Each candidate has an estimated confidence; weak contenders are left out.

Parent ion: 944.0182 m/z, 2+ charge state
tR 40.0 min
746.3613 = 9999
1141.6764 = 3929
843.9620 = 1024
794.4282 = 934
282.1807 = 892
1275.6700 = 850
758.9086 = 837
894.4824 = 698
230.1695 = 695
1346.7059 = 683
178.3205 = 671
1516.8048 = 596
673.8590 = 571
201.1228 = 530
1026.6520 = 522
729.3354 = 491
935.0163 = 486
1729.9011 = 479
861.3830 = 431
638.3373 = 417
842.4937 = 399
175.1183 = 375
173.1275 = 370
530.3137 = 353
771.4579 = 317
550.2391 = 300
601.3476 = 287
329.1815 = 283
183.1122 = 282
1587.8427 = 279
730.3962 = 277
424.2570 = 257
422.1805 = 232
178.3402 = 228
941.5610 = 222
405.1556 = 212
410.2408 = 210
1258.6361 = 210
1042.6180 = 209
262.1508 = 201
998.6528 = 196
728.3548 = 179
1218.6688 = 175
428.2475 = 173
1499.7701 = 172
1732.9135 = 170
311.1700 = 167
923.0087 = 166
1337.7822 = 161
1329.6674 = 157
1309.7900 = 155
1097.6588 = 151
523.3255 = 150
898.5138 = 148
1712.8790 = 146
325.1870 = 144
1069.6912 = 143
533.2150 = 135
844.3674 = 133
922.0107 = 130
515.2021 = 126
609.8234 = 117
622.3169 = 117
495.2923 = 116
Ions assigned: [(175.1183, "y1 +R"), (262.1508, "y2 +S"), (422.1805, "y3 +C[Carbamidomethyl]"), (550.2391, "y4 +Q"), (746.3613, "y6 +PV"), (861.3830, "y7 +D"), (609.8234, "y8²⁺ +K[TMT6plex]"), (1275.6700, "y9 +G"), (638.3373, "y9²⁺"), (1346.7059, "y10 +A"), (673.8590, "y10²⁺"), (730.3962, "y11²⁺ +L"), (1516.8048, "y12 +G"), (758.9086, "y12²⁺"), (1587.8427, "y13 +A"), (794.4282, "y13²⁺"), (843.9620, "y14²⁺ +V"), (894.4824, "y15²⁺ +T"), (201.1228, "b2 +VT"), (428.2475, "b5 +VAG"), (1026.6520, "b9"), (1141.6764, "b10 +D"), (1337.7822, "b12 +PV"), (405.1556, "y3-NH3"), (533.2150, "y4-NH3"), (728.3548, "y6-H2O"), (729.3354, "y6-NH3"), (844.3674, "y7-NH3"), (1258.6361, "y9-NH3"), (1329.6674, "y10-NH3"), (1499.7701, "y12-NH3"), (183.1122, "b2-H2O"), (282.1807, "b3-H2O"), (410.2408, "b5-H2O"), (523.3255, "b6-H2O"), (173.1275, "a2"), (998.6528, "a9"), (935.0163, "precursor-H2O²⁺"), (325.1870, "internal PVQ"), (329.1815, "internal TVAG"), (530.3137, "internal GK[TMT6plex]D"), (601.3476, "internal AGK[TMT6plex]D"), (230.1695, "intact tag")]
Proposed peptide: VTVAGLAGK[TMT6plex]DPVQC[Carbamidomethyl]SR
Match confidence: 99%
Mods: a TMT 6/10/11-plex tag on K9 and carbamidomethylation on C14
Calculated mass: 1886.0247 Da
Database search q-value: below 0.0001
Protein match: Parkinson disease protein 7 (PARK7, Q99497)
Position in protein: 33-48
Protein's organism: Homo sapiens
Neutral mass: 1886.022 Da
Stretches of unproven order: P11-V12

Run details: Taxon: Homo sapiens. Cleaved with trypsin. Tandem mass spectra were obtained on Orbitrap Fusion Lumos by means of HCD fragmentation.